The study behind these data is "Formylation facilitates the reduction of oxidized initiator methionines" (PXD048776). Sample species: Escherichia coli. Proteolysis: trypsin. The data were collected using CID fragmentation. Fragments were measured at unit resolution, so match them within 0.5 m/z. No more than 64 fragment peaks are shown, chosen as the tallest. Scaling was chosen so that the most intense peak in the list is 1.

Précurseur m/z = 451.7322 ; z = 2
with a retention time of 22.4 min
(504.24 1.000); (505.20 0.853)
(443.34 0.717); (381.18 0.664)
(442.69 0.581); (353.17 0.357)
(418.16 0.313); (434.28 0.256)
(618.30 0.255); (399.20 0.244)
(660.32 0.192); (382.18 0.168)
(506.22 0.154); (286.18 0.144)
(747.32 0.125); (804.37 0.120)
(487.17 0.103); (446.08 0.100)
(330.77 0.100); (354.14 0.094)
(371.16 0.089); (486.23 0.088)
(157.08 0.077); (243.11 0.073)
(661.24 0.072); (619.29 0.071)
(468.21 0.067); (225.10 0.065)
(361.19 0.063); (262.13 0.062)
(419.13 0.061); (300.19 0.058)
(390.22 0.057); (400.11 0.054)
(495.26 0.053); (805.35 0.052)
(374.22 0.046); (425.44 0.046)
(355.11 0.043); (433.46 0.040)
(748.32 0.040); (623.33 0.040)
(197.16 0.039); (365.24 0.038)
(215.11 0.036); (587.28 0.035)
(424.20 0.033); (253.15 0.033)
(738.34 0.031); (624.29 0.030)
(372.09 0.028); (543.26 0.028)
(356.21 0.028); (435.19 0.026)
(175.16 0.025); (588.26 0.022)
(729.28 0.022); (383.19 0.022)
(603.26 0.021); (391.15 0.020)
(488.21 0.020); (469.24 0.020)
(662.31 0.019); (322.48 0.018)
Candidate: ELGVNQDK
Posterior probability: 0.99
Other contenders: none in contention
Molecular formula: C37H63N11O15
Theoretical neutral mass: 901.4505 Da
Backbone bonds with an ion: 5 of 7
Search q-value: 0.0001
Protein match: 3-mercaptopyruvate sulfurtransferase (sseA, P58388)
Residues the ladder does not order: E1-L2, D7-K8
Labelled peaks:
- a2, 215.11
- b2-18, 225.10
- b2, 243.11
- y2, 262.13
- b3, 300.19
- y6(2+), 330.77
- a4, 371.16
- b4-18, 381.18
- b4-18 M+1, 382.18
- y3, 390.22
- y3 M+1, 391.15
- b4, 399.20
- b4 M+1, 400.11
- p-18(2+), 442.69
- y4-18, 486.23
- y4-17, 487.17
- y4-17 M+1, 488.21
- b5-18, 495.26
- y4, 504.24
- y5, 603.26
- b6-18, 623.33
- y6, 660.32
- y6 M+1, 661.24
- b7-18, 738.34